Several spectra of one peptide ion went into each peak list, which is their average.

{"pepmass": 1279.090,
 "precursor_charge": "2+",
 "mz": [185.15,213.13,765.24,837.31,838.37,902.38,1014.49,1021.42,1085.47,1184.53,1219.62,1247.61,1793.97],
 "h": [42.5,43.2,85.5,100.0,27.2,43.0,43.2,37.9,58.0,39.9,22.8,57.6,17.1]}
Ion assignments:
mz,ion
1014.49,y8
1085.47,y9 +A
1184.53,y10 +V
213.13,b2 +LV
1793.97,b17
185.15,a2
Rank 1: LVVDEATN(+0.98)DDNSVVALHPDTM(+15.99)ER 0.30; else LVVDEATNDDN(+0.98)SVVALHPDTM(+15.99)ER 0.25

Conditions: Species: Zea mays. Fragmentation was carried out by HCD. Expect fragment mass errors of up to 0.5 m/z.